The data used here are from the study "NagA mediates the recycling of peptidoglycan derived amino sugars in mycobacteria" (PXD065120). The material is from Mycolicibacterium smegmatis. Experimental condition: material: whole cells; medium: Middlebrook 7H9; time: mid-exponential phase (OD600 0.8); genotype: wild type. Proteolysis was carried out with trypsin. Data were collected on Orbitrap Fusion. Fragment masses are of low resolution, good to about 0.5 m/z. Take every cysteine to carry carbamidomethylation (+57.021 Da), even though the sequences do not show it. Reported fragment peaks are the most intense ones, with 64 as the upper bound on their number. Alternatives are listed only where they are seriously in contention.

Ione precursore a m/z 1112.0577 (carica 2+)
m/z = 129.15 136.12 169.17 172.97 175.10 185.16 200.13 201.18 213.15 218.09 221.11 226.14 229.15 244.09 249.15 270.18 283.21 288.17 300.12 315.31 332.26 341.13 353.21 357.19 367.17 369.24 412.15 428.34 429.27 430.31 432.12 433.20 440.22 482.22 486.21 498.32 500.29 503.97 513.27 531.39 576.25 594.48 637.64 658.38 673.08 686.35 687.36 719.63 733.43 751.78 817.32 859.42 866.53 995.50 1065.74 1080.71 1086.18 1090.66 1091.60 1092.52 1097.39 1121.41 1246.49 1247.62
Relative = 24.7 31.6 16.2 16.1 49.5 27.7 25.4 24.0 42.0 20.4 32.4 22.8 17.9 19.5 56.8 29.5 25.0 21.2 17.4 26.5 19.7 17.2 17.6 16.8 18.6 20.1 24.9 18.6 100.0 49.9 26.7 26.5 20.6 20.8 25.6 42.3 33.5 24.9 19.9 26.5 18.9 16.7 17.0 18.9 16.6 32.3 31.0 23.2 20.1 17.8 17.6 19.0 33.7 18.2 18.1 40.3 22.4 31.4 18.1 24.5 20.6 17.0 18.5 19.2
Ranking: {"TFTTADGPVSGVSFAVWAPNAK": 0.90}
Modifications: none
Chemical formula: C102H151N25O31
Monoisotopic mass: 2222.1008 Da
Share of listed intensity explained: 25%
Bond coverage: 7 of 21
Source protein: 1,4-alpha-glucan branching enzyme GlgB (glgB, A0R1Y4)
Measured neutral mass: 2222.101 Da
Order not fixed by the main ion series: T1-F2, T3-V12, S13-V16, A21-K22
Annotated peaks: y1-H2O at 129.15 | y2-H2O at 200.13 | y2 at 218.09 | a2 at 221.11 | b2 at 249.15 | y3 at 332.26 | y4 at 429.27 | y5-H2O at 482.22 | y5 at 500.29 | y6 at 686.35 | y10 at 1090.66 | y10 M+1 at 1091.60